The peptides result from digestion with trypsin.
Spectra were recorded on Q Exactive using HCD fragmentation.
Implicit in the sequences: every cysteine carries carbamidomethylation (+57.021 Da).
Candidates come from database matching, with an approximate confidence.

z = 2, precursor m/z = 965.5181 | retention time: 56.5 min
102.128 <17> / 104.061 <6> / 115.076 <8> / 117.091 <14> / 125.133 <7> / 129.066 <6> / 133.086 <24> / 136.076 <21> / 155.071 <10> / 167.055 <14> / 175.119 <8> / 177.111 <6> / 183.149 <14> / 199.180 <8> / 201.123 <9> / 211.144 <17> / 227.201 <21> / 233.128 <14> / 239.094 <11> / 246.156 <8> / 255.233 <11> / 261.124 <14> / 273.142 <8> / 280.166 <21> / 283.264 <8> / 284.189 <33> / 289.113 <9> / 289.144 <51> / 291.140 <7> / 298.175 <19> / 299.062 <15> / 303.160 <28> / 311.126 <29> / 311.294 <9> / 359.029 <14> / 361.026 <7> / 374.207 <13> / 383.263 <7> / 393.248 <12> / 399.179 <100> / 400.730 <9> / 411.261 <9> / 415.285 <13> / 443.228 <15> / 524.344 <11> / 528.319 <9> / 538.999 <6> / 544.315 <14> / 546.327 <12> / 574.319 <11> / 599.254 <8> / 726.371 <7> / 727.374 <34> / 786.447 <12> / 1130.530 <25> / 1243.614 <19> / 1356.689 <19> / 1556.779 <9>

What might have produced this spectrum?
YPLSLLIDNDLEAQVAR, probability 0.99

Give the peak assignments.
mz,ion
1130.530,y10
136.076,imm Y
280.166,internal PLS-H2O
1356.689,y12
298.175,internal PLS
1243.614,y11
443.228,b4-H2O
233.128,a2
261.124,b2
544.315,y5
374.207,b3
546.327,a5
786.447,y7
574.319,b5
524.344,internal PLSLL
411.261,internal PLSL
246.156,y2
175.119,y1

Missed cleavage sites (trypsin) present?
None present.

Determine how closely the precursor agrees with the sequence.
The expected m/z is 965.5176, making the error +0.5 ppm.

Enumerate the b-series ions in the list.
b2, b3 and b5.